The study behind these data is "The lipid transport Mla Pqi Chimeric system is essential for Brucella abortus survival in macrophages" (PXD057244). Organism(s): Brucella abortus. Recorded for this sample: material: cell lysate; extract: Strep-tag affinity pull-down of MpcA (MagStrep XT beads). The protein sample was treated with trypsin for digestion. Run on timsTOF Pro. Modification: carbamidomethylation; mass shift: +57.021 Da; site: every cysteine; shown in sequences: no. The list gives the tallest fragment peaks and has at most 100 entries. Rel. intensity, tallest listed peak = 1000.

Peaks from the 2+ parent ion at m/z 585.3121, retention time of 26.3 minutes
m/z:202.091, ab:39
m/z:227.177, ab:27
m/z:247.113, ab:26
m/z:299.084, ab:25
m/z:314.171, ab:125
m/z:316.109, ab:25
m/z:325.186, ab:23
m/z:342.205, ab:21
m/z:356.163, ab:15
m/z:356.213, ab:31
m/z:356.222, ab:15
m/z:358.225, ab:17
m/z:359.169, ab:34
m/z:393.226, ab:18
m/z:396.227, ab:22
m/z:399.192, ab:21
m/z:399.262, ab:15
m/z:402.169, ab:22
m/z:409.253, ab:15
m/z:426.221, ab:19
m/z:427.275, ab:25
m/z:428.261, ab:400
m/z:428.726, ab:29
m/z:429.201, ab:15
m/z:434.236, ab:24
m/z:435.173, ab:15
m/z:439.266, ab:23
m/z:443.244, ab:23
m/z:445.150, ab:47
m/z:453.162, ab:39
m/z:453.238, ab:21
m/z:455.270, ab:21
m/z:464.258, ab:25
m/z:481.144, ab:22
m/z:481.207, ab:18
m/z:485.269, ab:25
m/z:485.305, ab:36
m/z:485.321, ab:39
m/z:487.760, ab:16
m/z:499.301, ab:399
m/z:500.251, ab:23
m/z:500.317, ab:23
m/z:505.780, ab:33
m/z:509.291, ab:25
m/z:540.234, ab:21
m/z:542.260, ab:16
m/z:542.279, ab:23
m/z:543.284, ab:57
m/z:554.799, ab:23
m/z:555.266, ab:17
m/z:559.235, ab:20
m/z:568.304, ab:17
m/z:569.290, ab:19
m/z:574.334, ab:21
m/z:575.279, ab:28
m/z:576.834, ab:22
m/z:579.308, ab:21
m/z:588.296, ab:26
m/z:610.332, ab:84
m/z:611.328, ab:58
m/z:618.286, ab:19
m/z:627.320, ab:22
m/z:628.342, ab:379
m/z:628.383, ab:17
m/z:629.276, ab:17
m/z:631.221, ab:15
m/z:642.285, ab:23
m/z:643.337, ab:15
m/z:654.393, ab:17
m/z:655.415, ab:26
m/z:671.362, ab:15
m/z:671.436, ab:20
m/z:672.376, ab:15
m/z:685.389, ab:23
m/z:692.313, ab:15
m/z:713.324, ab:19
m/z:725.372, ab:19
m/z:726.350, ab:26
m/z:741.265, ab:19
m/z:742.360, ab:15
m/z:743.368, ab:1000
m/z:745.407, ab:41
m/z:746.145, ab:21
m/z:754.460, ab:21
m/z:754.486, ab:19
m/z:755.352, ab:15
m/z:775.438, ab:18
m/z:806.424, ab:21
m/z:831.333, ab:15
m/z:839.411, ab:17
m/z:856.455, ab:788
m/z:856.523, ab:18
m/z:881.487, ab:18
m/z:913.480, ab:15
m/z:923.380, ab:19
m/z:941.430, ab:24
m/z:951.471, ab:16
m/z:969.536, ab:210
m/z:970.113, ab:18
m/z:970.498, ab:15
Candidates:
1. AEIIDEAPVGR, 99%
Mods: none | Calculated monoisotopic mass: 1168.6088 Da | Error: +0.7 ppm | Share of listed intensity explained: 65% | Order not fixed by the main ion series: A1-E2, V9-R11
Peak annotations:
- internal II, 227.177
- b3, 314.171
- internal APVG, 325.186
- y4, 428.261
- y8++, 428.726
- y9++, 485.269
- y5, 499.301
- b5, 542.279
- y6-H2O, 610.332
- y6, 628.342
- y7-NH3, 726.350
- b7, 742.360
- y7, 743.368
- b8, 839.411
- y8, 856.455
- y9, 969.536